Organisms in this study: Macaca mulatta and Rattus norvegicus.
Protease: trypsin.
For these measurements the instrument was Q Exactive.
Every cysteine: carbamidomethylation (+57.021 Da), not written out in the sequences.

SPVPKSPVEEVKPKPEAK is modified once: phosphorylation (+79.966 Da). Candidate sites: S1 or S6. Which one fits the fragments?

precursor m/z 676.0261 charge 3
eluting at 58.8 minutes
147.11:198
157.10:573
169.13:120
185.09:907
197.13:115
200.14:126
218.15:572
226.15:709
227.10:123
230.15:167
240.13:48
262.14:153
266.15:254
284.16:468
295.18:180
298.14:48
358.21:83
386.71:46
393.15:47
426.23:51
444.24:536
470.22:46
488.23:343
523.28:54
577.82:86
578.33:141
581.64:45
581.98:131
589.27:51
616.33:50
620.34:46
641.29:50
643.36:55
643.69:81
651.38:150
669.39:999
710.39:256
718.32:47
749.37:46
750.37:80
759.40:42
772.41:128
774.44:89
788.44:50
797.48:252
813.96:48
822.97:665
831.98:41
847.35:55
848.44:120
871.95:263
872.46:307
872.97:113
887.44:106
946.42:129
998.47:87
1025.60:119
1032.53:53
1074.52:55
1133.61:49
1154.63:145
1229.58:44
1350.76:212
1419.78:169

S6, not S1, is consistent with b2 at 185.09, b3 at 284.16 and y15 2+ at 871.95. The modification lies on S6, hence SPVPKS(+79.97)PVEEVKPKPEAK.

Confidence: 99%
Identified fragments: 147.11 = y1 +K; 218.15 = y2 +A; 444.24 = y4 +PE; 669.39 = y6 +PK; 797.48 = y7 +K; 1025.60 = y9 +EV; 1154.63 = y10 +E; 577.82 = y10 2+; 1350.76 = y12 +PV; 871.95 = y15 2+ +PKS(+79.97); 581.64 = y15 3+; 185.09 = b2 +SP; 284.16 = b3 +V; 1229.58 = b11; 200.14 = y2-H2O; 426.23 = y4-H2O; 651.38 = y6-H2O; 1419.78 = y13-H3PO4; 710.39 = y13-H3PO4 2+; 750.37 = y13-H2O 2+; 822.97 = y15-H3PO4 2+; 266.15 = b3-H2O; 578.33 = b6-H3PO4; 774.44 = b8-H3PO4; 1032.53 = b10-H3PO4; 157.10 = a2; 643.36 = precursor-H3PO4 3+; 169.13 = internal PV-CO; 197.13 = internal PV; 226.15 = internal PK; 227.10 = internal PE; 298.14 = internal PEA; 393.15 = internal PKS(+79.97); 523.28 = internal PKPEA; 589.27 = internal PVPKS(+79.97); 718.32 = internal PKS(+79.97)PVE; 872.46 = y15 2+ iso1